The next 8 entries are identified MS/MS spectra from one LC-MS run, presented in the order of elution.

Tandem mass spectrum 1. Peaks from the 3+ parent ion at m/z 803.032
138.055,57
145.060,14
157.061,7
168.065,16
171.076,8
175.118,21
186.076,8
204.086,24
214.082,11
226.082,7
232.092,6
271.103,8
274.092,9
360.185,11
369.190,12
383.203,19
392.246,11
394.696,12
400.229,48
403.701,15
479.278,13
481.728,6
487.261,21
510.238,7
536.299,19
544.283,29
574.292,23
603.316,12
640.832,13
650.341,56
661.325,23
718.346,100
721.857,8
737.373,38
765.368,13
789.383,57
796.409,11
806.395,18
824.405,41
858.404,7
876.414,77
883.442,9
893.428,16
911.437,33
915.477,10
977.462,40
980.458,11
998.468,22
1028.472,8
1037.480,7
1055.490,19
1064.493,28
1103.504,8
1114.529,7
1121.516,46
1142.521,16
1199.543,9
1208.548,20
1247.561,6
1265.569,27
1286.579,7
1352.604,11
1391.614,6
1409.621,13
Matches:
* (+304.21)-SSGNSSSSGSGSGSTSAGSSSPGAR [0.99]
Matched intensity: 77%
From protein: Aspartyl/asparaginyl beta-hydroxylase (ASPH, Q12797)
Protein's organism: Homo sapiens
Order taken from the database: P22-A24
Fragment assignments:
138.055,57 (unassigned)
145.060,14 (internal SG)
157.061,7 (unassigned)
168.065,16 (unassigned)
171.076,8 (unassigned)
175.118,21 (y1)
186.076,8 (unassigned)
204.086,24 (unassigned)
214.082,11 (internal SSG-H2O)
226.082,7 (unassigned)
232.092,6 (internal SSG)
271.103,8 (unassigned)
274.092,9 (unassigned)
360.185,11 (unassigned)
369.190,12 (unassigned)
383.203,19 (y4-NH3)
392.246,11 (b1)
394.696,12 (unassigned)
400.229,48 (y4)
403.701,15 (unassigned)
479.278,13 (b2)
481.728,6 (unassigned)
487.261,21 (y5)
510.238,7 (unassigned)
536.299,19 (b3)
544.283,29 (unassigned)
574.292,23 (y6)
603.316,12 (unassigned)
640.832,13 (unassigned)
650.341,56 (b4)
661.325,23 (y7)
718.346,100 (y8)
721.857,8 (unassigned)
737.373,38 (b5)
765.368,13 (unassigned)
789.383,57 (y9)
796.409,11 (a6)
806.395,18 (b6-H2O)
824.405,41 (b6)
858.404,7 (y10-H2O)
876.414,77 (y10)
883.442,9 (a7)
893.428,16 (b7-H2O)
911.437,33 (b7)
915.477,10 (unassigned)
977.462,40 (y11)
980.458,11 (b8-H2O)
998.468,22 (b8)
1028.472,8 (unassigned)
1037.480,7 (b9-H2O)
1055.490,19 (b9)
1064.493,28 (y12)
1103.504,8 (y13-H2O)
1114.529,7 (a10)
1121.516,46 (y13)
1142.521,16 (b10)
1199.543,9 (b11)
1208.548,20 (y14)
1247.561,6 (y15-H2O)
1265.569,27 (y15)
1286.579,7 (b12)
1352.604,11 (y16)
1391.614,6 (y17-H2O)
1409.621,13 (y17)

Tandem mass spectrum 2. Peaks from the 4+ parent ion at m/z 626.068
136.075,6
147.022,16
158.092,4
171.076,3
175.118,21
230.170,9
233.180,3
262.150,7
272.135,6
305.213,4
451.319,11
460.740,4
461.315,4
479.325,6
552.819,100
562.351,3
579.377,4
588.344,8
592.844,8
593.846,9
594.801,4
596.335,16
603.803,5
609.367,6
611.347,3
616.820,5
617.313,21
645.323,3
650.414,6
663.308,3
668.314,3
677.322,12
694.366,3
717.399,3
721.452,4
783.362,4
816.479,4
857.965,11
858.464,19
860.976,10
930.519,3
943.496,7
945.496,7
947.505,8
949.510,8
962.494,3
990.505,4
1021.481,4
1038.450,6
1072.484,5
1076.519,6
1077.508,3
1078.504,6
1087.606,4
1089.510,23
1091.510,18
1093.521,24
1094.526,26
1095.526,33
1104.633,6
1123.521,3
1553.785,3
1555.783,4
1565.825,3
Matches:
* (+304.21)-ERNTDQASM(+15.99)PDNTAAQK(+304.21) [0.90]
Matched intensity: 11%
Order taken from the database: E1-D5, Q6-S8, P10-D11, N12-T13
Fragment assignments:
136.075,6 (unassigned)
147.022,16 (unassigned)
158.092,4 (unassigned)
171.076,3 (unassigned)
175.118,21 (unassigned)
230.170,9 (unassigned)
233.180,3 (unassigned)
262.150,7 (unassigned)
272.135,6 (unassigned)
305.213,4 (whole tag)
451.319,11 (y1)
460.740,4 (b5++)
461.315,4 (unassigned)
479.325,6 (unassigned)
552.819,100 (unassigned)
562.351,3 (y2-NH3)
579.377,4 (y2)
588.344,8 (unassigned)
592.844,8 (unassigned)
593.846,9 (unassigned)
594.801,4 (b8-H2O++)
596.335,16 (unassigned)
603.803,5 (b8++)
609.367,6 (unassigned)
611.347,3 (unassigned)
616.820,5 (unassigned)
617.313,21 (unassigned)
645.323,3 (unassigned)
650.414,6 (y3)
663.308,3 (unassigned)
668.314,3 (b9-H2O++)
677.322,12 (b9++)
694.366,3 (unassigned)
717.399,3 (unassigned)
721.452,4 (y4)
783.362,4 (b11++)
816.479,4 (unassigned)
857.965,11 (unassigned)
858.464,19 (unassigned)
860.976,10 (unassigned)
930.519,3 (unassigned)
943.496,7 (unassigned)
945.496,7 (unassigned)
947.505,8 (unassigned)
949.510,8 (unassigned)
962.494,3 (unassigned)
990.505,4 (unassigned)
1021.481,4 (unassigned)
1038.450,6 (unassigned)
1072.484,5 (unassigned)
1076.519,6 (unassigned)
1077.508,3 (unassigned)
1078.504,6 (unassigned)
1087.606,4 (unassigned)
1089.510,23 (unassigned)
1091.510,18 (unassigned)
1093.521,24 (unassigned)
1094.526,26 (unassigned)
1095.526,33 (unassigned)
1104.633,6 (unassigned)
1123.521,3 (unassigned)
1553.785,3 (unassigned)
1555.783,4 (unassigned)
1565.825,3 (unassigned)

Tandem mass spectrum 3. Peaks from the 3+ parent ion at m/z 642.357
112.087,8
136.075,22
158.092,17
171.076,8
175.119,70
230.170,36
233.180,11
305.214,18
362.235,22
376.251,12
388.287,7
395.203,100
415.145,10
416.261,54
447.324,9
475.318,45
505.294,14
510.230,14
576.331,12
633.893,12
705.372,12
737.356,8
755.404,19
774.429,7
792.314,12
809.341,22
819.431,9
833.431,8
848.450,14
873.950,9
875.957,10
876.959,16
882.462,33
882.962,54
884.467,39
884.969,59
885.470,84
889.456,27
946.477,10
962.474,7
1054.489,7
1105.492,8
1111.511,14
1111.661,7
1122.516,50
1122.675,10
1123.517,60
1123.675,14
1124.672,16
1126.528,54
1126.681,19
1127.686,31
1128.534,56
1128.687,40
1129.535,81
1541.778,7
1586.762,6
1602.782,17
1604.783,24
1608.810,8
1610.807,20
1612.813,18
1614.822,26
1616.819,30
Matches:
* (+304.21)-AEAEQEK(+304.21)DQLR [0.90]
Matched intensity: 16%
From protein: Optineurin (OPTN, Q96CV9)
Protein's organism: Homo sapiens
Order taken from the database: K7-D8
Fragment assignments:
112.087,8 (Imm-R-NH3)
136.075,22 (unassigned)
158.092,17 (y1-NH3)
171.076,8 (unassigned)
175.119,70 (y1)
230.170,36 (unassigned)
233.180,11 (unassigned)
305.214,18 (whole tag)
362.235,22 (unassigned)
376.251,12 (b1)
388.287,7 (unassigned)
395.203,100 (unassigned)
415.145,10 (unassigned)
416.261,54 (y3)
447.324,9 (unassigned)
475.318,45 (unassigned)
505.294,14 (b2)
510.230,14 (unassigned)
576.331,12 (b3)
633.893,12 (unassigned)
705.372,12 (b4)
737.356,8 (unassigned)
755.404,19 (b8++)
774.429,7 (unassigned)
792.314,12 (unassigned)
809.341,22 (unassigned)
819.431,9 (b9++)
833.431,8 (b5)
848.450,14 (unassigned)
873.950,9 (unassigned)
875.957,10 (unassigned)
876.959,16 (unassigned)
882.462,33 (unassigned)
882.962,54 (unassigned)
884.467,39 (unassigned)
884.969,59 (unassigned)
885.470,84 (unassigned)
889.456,27 (unassigned)
946.477,10 (unassigned)
962.474,7 (b6)
1054.489,7 (unassigned)
1105.492,8 (unassigned)
1111.511,14 (unassigned)
1111.661,7 (unassigned)
1122.516,50 (unassigned)
1122.675,10 (unassigned)
1123.517,60 (unassigned)
1123.675,14 (unassigned)
1124.672,16 (unassigned)
1126.528,54 (unassigned)
1126.681,19 (unassigned)
1127.686,31 (unassigned)
1128.534,56 (unassigned)
1128.687,40 (unassigned)
1129.535,81 (unassigned)
1541.778,7 (unassigned)
1586.762,6 (unassigned)
1602.782,17 (unassigned)
1604.783,24 (unassigned)
1608.810,8 (unassigned)
1610.807,20 (unassigned)
1612.813,18 (unassigned)
1614.822,26 (unassigned)
1616.819,30 (unassigned)

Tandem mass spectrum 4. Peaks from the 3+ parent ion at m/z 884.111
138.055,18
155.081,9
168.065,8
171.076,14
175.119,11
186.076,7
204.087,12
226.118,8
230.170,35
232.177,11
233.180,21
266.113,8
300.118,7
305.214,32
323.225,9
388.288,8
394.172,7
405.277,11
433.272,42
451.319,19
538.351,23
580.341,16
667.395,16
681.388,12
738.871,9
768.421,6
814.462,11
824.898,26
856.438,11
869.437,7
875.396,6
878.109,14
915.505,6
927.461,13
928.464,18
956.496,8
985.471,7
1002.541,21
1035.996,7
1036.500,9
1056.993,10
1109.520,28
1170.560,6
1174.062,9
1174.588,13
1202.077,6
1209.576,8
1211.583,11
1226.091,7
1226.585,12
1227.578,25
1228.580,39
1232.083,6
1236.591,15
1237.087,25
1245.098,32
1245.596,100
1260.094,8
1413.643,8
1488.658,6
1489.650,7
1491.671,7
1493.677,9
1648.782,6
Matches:
* (+304.21)-QFTSSTSYNRGDSTFESK(+304.21) [0.99]
Matched intensity: 34%
From protein: Fibrinogen alpha chain (FGA, P02671)
Protein's organism: Homo sapiens
Order taken from the database: S5-T6, S7-R10, G11-D12
Fragment assignments:
138.055,18 (unassigned)
155.081,9 (unassigned)
168.065,8 (unassigned)
171.076,14 (unassigned)
175.119,11 (unassigned)
186.076,7 (unassigned)
204.087,12 (unassigned)
226.118,8 (unassigned)
230.170,35 (unassigned)
232.177,11 (unassigned)
233.180,21 (unassigned)
266.113,8 (unassigned)
300.118,7 (unassigned)
305.214,32 (whole tag)
323.225,9 (unassigned)
388.288,8 (unassigned)
394.172,7 (unassigned)
405.277,11 (a1)
433.272,42 (b1)
451.319,19 (y1)
538.351,23 (y2)
580.341,16 (b2)
667.395,16 (y3)
681.388,12 (b3)
738.871,9 (b10++)
768.421,6 (b4)
814.462,11 (y4)
824.898,26 (b12++)
856.438,11 (unassigned)
869.437,7 (unassigned)
875.396,6 (unassigned)
878.109,14 (p-H2O+++)
915.505,6 (y5)
927.461,13 (unassigned)
928.464,18 (unassigned)
956.496,8 (b6)
985.471,7 (y15++)
1002.541,21 (y6)
1035.996,7 (y16++)
1036.500,9 (y16++ isotope)
1056.993,10 (b16++)
1109.520,28 (unassigned)
1170.560,6 (unassigned)
1174.062,9 (unassigned)
1174.588,13 (y8)
1202.077,6 (unassigned)
1209.576,8 (unassigned)
1211.583,11 (unassigned)
1226.091,7 (unassigned)
1226.585,12 (unassigned)
1227.578,25 (unassigned)
1228.580,39 (unassigned)
1232.083,6 (unassigned)
1236.591,15 (unassigned)
1237.087,25 (unassigned)
1245.098,32 (unassigned)
1245.596,100 (unassigned)
1260.094,8 (unassigned)
1413.643,8 (unassigned)
1488.658,6 (unassigned)
1489.650,7 (unassigned)
1491.671,7 (unassigned)
1493.677,9 (unassigned)
1648.782,6 (b12)

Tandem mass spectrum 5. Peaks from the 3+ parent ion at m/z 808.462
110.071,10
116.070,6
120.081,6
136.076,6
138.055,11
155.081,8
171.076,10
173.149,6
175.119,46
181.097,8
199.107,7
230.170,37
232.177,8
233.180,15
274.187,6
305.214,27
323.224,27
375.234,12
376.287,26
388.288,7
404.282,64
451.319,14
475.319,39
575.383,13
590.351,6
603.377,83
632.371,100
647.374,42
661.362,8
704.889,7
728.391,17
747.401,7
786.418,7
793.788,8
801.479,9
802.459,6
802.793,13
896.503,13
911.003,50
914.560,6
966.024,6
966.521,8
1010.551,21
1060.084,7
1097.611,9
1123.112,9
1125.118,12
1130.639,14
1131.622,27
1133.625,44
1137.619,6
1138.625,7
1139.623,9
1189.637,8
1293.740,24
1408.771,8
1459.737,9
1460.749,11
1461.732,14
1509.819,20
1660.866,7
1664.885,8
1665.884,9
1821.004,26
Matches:
* (+304.21)-VAQPTITDNK(+304.21)DGTVTVR [0.99]
Matched intensity: 64%
From protein: Filamin-A (FLNA, P21333)
Protein's organism: Homo sapiens
Order taken from the database: P4-T5, G12-V14
Fragment assignments:
110.071,10 (unassigned)
116.070,6 (unassigned)
120.081,6 (unassigned)
136.076,6 (unassigned)
138.055,11 (unassigned)
155.081,8 (unassigned)
171.076,10 (unassigned)
173.149,6 (unassigned)
175.119,46 (y1)
181.097,8 (internal PT-H2O)
199.107,7 (internal PT)
230.170,37 (unassigned)
232.177,8 (unassigned)
233.180,15 (unassigned)
274.187,6 (y2)
305.214,27 (whole tag)
323.224,27 (unassigned)
375.234,12 (y3)
376.287,26 (a1)
388.288,7 (unassigned)
404.282,64 (b1)
451.319,14 (unassigned)
475.319,39 (b2)
575.383,13 (a3)
590.351,6 (y8++)
603.377,83 (b3)
632.371,100 (y6)
647.374,42 (y9++)
661.362,8 (unassigned)
704.889,7 (y10++)
728.391,17 (unassigned)
747.401,7 (y7)
786.418,7 (unassigned)
793.788,8 (unassigned)
801.479,9 (b5)
802.459,6 (p-H2O+++)
802.793,13 (p-NH3+++)
896.503,13 (b11++)
911.003,50 (y14++)
914.560,6 (b6)
966.024,6 (y15-H2O++)
966.521,8 (y15-H2O++ isotope)
1010.551,21 (y16++)
1060.084,7 (unassigned)
1097.611,9 (unassigned)
1123.112,9 (unassigned)
1125.118,12 (unassigned)
1130.639,14 (b8)
1131.622,27 (unassigned)
1133.625,44 (unassigned)
1137.619,6 (unassigned)
1138.625,7 (unassigned)
1139.623,9 (unassigned)
1189.637,8 (unassigned)
1293.740,24 (y9)
1408.771,8 (y10)
1459.737,9 (unassigned)
1460.749,11 (unassigned)
1461.732,14 (unassigned)
1509.819,20 (y11)
1660.866,7 (unassigned)
1664.885,8 (unassigned)
1665.884,9 (unassigned)
1821.004,26 (y14)

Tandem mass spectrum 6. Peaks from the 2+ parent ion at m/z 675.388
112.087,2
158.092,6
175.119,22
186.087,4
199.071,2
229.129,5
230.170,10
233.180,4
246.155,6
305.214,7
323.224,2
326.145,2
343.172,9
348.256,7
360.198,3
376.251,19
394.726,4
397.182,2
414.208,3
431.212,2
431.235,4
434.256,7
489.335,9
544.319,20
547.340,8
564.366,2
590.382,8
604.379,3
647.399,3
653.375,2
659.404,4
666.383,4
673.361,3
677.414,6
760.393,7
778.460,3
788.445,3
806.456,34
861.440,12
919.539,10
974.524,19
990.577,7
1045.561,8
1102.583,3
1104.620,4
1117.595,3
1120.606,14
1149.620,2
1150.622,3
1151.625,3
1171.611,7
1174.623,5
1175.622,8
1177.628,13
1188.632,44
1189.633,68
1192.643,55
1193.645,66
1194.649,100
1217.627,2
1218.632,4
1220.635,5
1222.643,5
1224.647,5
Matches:
* (+304.21)-ALTSELANAR [0.99]
Matched intensity: 34%
From protein: Moesin (MSN, P26038)
Protein's organism: Homo sapiens
Order taken from the database: none
Fragment assignments:
112.087,2 (Imm-R-NH3)
158.092,6 (y1-NH3)
175.119,22 (y1)
186.087,4 (unassigned)
199.071,2 (unassigned)
229.129,5 (y2-NH3)
230.170,10 (unassigned)
233.180,4 (unassigned)
246.155,6 (y2)
305.214,7 (whole tag)
323.224,2 (unassigned)
326.145,2 (unassigned)
343.172,9 (y3-NH3)
348.256,7 (a1)
360.198,3 (y3)
376.251,19 (b1)
394.726,4 (unassigned)
397.182,2 (unassigned)
414.208,3 (y4-NH3)
431.212,2 (internal LTSE)
431.235,4 (y4)
434.256,7 (unassigned)
489.335,9 (b2)
544.319,20 (y5)
547.340,8 (unassigned)
564.366,2 (unassigned)
590.382,8 (b3)
604.379,3 (unassigned)
647.399,3 (unassigned)
653.375,2 (unassigned)
659.404,4 (b4-H2O)
666.383,4 (p-H2O++)
673.361,3 (y6)
677.414,6 (b4)
760.393,7 (y7)
778.460,3 (a5)
788.445,3 (b5-H2O)
806.456,34 (b5)
861.440,12 (y8)
919.539,10 (b6)
974.524,19 (y9)
990.577,7 (b7)
1045.561,8 (unassigned)
1102.583,3 (unassigned)
1104.620,4 (b8)
1117.595,3 (unassigned)
1120.606,14 (unassigned)
1149.620,2 (unassigned)
1150.622,3 (unassigned)
1151.625,3 (unassigned)
1171.611,7 (unassigned)
1174.623,5 (unassigned)
1175.622,8 (unassigned)
1177.628,13 (unassigned)
1188.632,44 (unassigned)
1189.633,68 (unassigned)
1192.643,55 (unassigned)
1193.645,66 (unassigned)
1194.649,100 (unassigned)
1217.627,2 (unassigned)
1218.632,4 (unassigned)
1220.635,5 (unassigned)
1222.643,5 (unassigned)
1224.647,5 (unassigned)

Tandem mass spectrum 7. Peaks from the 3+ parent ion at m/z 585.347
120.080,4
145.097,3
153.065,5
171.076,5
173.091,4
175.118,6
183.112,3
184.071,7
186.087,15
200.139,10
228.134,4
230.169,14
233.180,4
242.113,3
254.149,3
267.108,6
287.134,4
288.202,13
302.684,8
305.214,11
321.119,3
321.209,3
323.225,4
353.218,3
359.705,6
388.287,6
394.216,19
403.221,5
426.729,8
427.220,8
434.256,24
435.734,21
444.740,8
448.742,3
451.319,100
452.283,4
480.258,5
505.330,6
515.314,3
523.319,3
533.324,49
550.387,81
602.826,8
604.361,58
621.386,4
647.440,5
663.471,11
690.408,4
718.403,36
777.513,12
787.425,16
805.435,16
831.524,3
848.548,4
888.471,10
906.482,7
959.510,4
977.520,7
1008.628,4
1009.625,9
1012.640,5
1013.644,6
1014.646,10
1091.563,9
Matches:
* (+304.21)-EVANSTANLVK(+304.21) [0.99]
Matched intensity: 68%
Order taken from the database: none
Fragment assignments:
120.080,4 (unassigned)
145.097,3 (internal TA-CO)
153.065,5 (unassigned)
171.076,5 (unassigned)
173.091,4 (internal TA)
175.118,6 (unassigned)
183.112,3 (unassigned)
184.071,7 (unassigned)
186.087,15 (internal AN)
200.139,10 (internal NL-CO)
228.134,4 (internal NL)
230.169,14 (unassigned)
233.180,4 (unassigned)
242.113,3 (unassigned)
254.149,3 (unassigned)
267.108,6 (unassigned)
287.134,4 (internal TAN)
288.202,13 (unassigned)
302.684,8 (unassigned)
305.214,11 (whole tag)
321.119,3 (unassigned)
321.209,3 (unassigned)
323.225,4 (unassigned)
353.218,3 (unassigned)
359.705,6 (unassigned)
388.287,6 (unassigned)
394.216,19 (unassigned)
403.221,5 (unassigned)
426.729,8 (unassigned)
427.220,8 (unassigned)
434.256,24 (b1)
435.734,21 (unassigned)
444.740,8 (unassigned)
448.742,3 (unassigned)
451.319,100 (y1)
452.283,4 (unassigned)
480.258,5 (unassigned)
505.330,6 (a2)
515.314,3 (b2-H2O)
523.319,3 (unassigned)
533.324,49 (b2)
550.387,81 (y2)
602.826,8 (unassigned)
604.361,58 (b3)
621.386,4 (unassigned)
647.440,5 (unassigned)
663.471,11 (y3)
690.408,4 (a4)
718.403,36 (b4)
777.513,12 (y4)
787.425,16 (b5-H2O)
805.435,16 (b5)
831.524,3 (y5-NH3)
848.548,4 (y5)
888.471,10 (b6-H2O)
906.482,7 (b6)
959.510,4 (b7-H2O)
977.520,7 (b7)
1008.628,4 (unassigned)
1009.625,9 (unassigned)
1012.640,5 (unassigned)
1013.644,6 (unassigned)
1014.646,10 (unassigned)
1091.563,9 (b8)

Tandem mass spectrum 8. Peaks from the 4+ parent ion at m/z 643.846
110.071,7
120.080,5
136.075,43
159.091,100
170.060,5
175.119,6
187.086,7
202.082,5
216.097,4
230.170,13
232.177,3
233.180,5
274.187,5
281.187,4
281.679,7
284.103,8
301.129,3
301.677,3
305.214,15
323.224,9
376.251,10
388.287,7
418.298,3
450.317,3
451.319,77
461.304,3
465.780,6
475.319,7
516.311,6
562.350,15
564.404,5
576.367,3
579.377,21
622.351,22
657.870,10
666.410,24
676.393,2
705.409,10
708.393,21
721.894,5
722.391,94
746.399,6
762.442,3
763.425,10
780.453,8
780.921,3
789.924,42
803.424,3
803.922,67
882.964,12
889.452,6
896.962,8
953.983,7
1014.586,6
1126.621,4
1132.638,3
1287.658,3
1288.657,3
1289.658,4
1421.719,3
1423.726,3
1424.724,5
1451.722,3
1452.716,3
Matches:
* (+304.21)-AVTELGRPDAEYWNSQK(+304.21) [0.99]
Matched intensity: 71%
Order taken from the database: L5-R7, P8-D9
Fragment assignments:
110.071,7 (unassigned)
120.080,5 (unassigned)
136.075,43 (Imm-Y)
159.091,100 (Imm-W)
170.060,5 (unassigned)
175.119,6 (unassigned)
187.086,7 (unassigned)
202.082,5 (internal NS)
216.097,4 (internal SQ)
230.170,13 (unassigned)
232.177,3 (unassigned)
233.180,5 (unassigned)
274.187,5 (unassigned)
281.187,4 (unassigned)
281.679,7 (y2-NH3++)
284.103,8 (unassigned)
301.129,3 (internal WN)
301.677,3 (unassigned)
305.214,15 (whole tag)
323.224,9 (unassigned)
376.251,10 (b1)
388.287,7 (unassigned)
418.298,3 (unassigned)
450.317,3 (unassigned)
451.319,77 (y1)
461.304,3 (unassigned)
465.780,6 (unassigned)
475.319,7 (b2)
516.311,6 (b7++)
562.350,15 (y2-NH3)
564.404,5 (unassigned)
576.367,3 (b3)
579.377,21 (y2)
622.351,22 (b9++)
657.870,10 (b10++)
666.410,24 (y3)
676.393,2 (unassigned)
705.409,10 (b4)
708.393,21 (unassigned)
721.894,5 (unassigned)
722.391,94 (b11++)
746.399,6 (unassigned)
762.442,3 (y4-H2O)
763.425,10 (y4-NH3)
780.453,8 (y4)
780.921,3 (unassigned)
789.924,42 (unassigned)
803.424,3 (unassigned)
803.922,67 (b12++)
882.964,12 (unassigned)
889.452,6 (unassigned)
896.962,8 (b13++)
953.983,7 (b14++)
1014.586,6 (b7-NH3)
1126.621,4 (unassigned)
1132.638,3 (unassigned)
1287.658,3 (unassigned)
1288.657,3 (unassigned)
1289.658,4 (unassigned)
1421.719,3 (unassigned)
1423.726,3 (unassigned)
1424.724,5 (unassigned)
1451.722,3 (unassigned)
1452.716,3 (unassigned)

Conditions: Sample: Homo sapiens. The enzyme used for digestion was trypsin. The measurements used Orbitrap Exploris 480 as the mass spectrometer and HCD for fragmentation.